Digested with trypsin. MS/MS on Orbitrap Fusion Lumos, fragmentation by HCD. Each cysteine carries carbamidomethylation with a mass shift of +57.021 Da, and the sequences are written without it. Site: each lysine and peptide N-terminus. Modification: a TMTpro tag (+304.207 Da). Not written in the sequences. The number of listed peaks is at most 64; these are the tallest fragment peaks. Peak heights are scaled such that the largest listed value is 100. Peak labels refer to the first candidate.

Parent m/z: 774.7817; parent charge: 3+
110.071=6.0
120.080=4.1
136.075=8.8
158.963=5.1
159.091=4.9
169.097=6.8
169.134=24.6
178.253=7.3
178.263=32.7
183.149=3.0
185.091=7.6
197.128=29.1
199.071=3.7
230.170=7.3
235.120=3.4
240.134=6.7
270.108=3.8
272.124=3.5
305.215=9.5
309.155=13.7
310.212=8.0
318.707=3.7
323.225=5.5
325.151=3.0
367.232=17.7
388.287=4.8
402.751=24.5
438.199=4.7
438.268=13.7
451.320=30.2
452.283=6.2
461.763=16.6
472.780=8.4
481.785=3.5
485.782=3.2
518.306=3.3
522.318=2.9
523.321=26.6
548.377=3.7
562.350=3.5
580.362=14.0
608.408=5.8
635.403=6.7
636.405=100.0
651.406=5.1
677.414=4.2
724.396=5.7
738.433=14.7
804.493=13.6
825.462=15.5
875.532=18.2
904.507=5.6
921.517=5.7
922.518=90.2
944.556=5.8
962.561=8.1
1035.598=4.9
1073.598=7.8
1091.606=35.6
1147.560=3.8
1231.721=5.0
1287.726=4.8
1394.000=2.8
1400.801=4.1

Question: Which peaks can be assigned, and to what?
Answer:
- y1+ +K, 451.320
- y2+ +E, 580.362
- y3+ +A, 651.406
- y4+ +S, 738.433
- y5+ +S, 825.462
- y6+ +P, 922.518
- y6++, 461.763
- y7+ +I, 1035.598
- y7++, 518.306
- y9+ +PV, 1231.721
- y11++ +SE, 724.396
- b1+ +F, 452.283
- b2+ +A, 523.321
- b3+ +L, 636.405
- b5+ +PA, 804.493
- b6+ +A, 875.532
- b7+ +S, 962.561
- b8+ +E, 1091.606
- b10+ +PV, 1287.726
- b11+ +I, 1400.801
- y2-H2O+, 562.350
- y6-H2O+, 904.507
- b7-H2O+, 944.556
- b8-H2O+, 1073.598
- a3+, 608.408
- int. PA, 169.097
- int. PV-CO, 169.134
- int. PS, 185.091
- int. PV, 197.128
- int. PAA, 240.134
- int. PSS, 272.124
- int. PVI, 310.212
- Imm-F, 120.080
- cleaved tag, 305.215

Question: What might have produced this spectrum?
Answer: FALPAASEPVIPSSAEK
Conf.: confident, 99%

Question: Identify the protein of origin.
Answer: Reticulon-4 (Rtn4, Q99P72), residues 173 to 189.

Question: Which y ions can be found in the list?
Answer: y1, y2, y3, y4, y5, y6, y7, y9 and y11.

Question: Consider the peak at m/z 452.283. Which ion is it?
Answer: m/z 452.283 is identified as b1+, representing the first residue (F), charge 1+.